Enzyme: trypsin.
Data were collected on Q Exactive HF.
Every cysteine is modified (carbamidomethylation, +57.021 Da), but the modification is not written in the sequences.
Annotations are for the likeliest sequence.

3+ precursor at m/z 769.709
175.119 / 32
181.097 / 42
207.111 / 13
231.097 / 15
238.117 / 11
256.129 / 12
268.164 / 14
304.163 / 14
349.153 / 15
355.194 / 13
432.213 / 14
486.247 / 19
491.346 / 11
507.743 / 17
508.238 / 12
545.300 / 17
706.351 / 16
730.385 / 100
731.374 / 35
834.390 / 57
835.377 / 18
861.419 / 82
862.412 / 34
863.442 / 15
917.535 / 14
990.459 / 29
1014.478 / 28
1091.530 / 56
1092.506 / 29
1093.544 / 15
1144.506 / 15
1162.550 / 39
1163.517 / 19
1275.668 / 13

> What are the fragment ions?
y1 +R 175.119, y2 +E 304.163, y3 +Q 432.213, y4 +L 545.300, y6 +GQ 730.385, y7 +M 861.419, y8 +E 990.459, y9 +T 1091.530, y10 +A 1162.550, b5 486.247, b8 +GYQ 834.390, b10-18 1014.478, int. TE 231.097, int. PSA-18 238.117, int. PSA 256.129, int. GYQ 349.153

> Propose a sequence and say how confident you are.
* MPSAVGYQPTLATEMGQLQER 99%

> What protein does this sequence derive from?
ATP synthase subunit beta (atpD, Q04HT9, Streptococcus pneumoniae), residues 268 to 288.

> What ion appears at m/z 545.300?
For m/z 545.300, the assignment is y4: the last 4 residues (LQER), charge 1+.

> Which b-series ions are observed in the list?
b5 and b8.

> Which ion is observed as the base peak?
m/z 730.385, ion y6, the last 6 residues (GQLQER), charge 1+.